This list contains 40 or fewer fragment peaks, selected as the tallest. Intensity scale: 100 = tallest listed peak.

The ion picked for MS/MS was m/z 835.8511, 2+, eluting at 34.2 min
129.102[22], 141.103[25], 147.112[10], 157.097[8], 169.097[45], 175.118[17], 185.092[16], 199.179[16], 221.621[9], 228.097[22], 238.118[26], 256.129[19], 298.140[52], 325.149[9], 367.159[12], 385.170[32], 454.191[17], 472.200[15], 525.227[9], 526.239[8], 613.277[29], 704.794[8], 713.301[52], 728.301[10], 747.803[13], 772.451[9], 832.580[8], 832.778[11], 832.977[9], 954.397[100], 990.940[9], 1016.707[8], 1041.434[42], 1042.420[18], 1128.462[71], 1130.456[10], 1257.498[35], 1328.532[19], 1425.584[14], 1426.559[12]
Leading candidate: ASSPAESSPEDSGYMR - confident, 99%
PTMs: none
Theoretical neutral mass: 1669.6890 Da
Explained intensity: 79%
Organism: Homo sapiens
Observed mass: 1669.688 Da
Residues whose order the peaks leave open: A1-S3, P9-E10, G13-M15
Assignments: {"y(1)": 175.12, "y(4)": 526.24, "y(5)": 613.28, "y(6)": 728.30, "y(8)": 954.40, "y(9)": 1041.43, "y(10)": 1128.46, "y(11)": 1257.50, "y(12)": 1328.53, "y(13)": 1425.58, "y(13) 2+": 713.30, "y(13)-NH3 2+": 704.79, "y(14)-H2O 2+": 747.80, "b(3)-H2O": 228.10, "b(4)-H2O": 325.15, "b(6)-H2O": 525.23, "int(PA-CO)": 141.10, "int(SP-CO)": 157.10, "int(PA)": 169.10, "int(SP)": 185.09, "int(SPA-H2O)": 238.12, "int(SPA)": 256.13, "int(PAE)": 298.14, "int(SPAE)": 385.17, "int(PAESS)": 472.20}

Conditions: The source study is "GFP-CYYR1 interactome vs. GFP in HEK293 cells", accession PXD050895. Source organism: Homo sapiens. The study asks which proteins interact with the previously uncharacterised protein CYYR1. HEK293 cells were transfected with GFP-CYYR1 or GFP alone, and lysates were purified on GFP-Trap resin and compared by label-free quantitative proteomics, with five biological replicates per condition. Sample conditions: strain: HEK293; material: cell lysate; extract: GFP-Trap affinity pull-down. Protein cleavage by trypsin. Instrument and fragmentation method: Q Exactive HF-X, HCD.